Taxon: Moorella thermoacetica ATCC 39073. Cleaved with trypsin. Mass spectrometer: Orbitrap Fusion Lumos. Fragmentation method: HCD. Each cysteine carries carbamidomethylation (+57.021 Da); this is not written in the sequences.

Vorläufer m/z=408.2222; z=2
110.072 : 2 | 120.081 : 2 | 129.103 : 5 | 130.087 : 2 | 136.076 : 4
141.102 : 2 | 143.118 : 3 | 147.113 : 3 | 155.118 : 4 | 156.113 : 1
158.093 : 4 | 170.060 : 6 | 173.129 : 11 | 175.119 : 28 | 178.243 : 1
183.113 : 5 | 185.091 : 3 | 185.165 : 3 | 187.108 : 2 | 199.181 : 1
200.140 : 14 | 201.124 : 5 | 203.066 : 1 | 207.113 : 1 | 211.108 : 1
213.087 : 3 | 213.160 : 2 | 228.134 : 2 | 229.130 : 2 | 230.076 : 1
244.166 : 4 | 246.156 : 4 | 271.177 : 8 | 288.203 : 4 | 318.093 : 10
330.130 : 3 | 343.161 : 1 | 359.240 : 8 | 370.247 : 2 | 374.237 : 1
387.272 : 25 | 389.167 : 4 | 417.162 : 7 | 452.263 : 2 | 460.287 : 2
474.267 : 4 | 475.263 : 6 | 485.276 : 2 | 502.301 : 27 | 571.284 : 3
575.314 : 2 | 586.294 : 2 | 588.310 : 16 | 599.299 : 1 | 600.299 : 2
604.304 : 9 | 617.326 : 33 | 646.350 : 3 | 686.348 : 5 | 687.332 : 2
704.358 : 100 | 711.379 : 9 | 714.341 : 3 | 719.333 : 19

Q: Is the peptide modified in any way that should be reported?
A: No, nothing to report.

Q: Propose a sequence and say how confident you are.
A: NLNDLAR [99%]

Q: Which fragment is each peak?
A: 175.119 = y1, 246.156 = y2, 359.240 = y3, 474.267 = y4, 588.310 = y5, 228.134 = b2, 158.093 = y1-NH3, 229.130 = y2-NH3, 571.284 = y5-NH3, 211.108 = b2-NH3, 200.140 = a2

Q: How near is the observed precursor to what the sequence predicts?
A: The error is +0.2 ppm relative to the theoretical m/z of 408.2221.

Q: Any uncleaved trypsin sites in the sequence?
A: No missed sites.